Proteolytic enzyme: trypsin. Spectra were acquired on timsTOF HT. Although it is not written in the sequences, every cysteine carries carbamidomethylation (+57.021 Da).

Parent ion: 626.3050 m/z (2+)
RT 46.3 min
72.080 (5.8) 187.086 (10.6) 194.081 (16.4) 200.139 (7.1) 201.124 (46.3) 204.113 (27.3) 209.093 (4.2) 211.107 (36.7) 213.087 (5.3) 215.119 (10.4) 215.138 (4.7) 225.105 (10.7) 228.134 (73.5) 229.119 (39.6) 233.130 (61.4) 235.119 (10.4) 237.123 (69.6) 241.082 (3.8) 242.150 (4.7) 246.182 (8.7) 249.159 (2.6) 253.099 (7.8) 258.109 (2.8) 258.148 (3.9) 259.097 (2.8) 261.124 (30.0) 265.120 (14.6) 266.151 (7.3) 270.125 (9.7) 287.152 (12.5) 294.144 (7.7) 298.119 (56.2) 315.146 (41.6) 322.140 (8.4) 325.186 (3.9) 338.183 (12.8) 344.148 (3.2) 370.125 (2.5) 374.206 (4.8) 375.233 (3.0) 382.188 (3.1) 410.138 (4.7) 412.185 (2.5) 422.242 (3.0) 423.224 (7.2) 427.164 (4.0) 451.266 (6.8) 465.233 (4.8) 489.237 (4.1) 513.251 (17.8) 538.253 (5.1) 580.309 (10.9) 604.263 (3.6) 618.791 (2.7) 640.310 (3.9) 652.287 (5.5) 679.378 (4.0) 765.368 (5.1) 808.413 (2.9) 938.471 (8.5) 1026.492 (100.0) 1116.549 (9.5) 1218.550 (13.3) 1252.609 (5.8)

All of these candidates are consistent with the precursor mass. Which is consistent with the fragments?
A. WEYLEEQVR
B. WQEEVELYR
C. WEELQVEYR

Option B, WQEEVELYR. b and y ions matched: 1 for A, 6 for B and 1 for C.

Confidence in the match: secure, 99%
Labelled peaks: 72.08 V immonium; 287.15 a2; 298.12 b2-NH3; 315.15 b2; 338.18 y2; 427.16 b3-NH3; 451.27 y3; 580.31 y4; 679.38 y5; 808.41 y6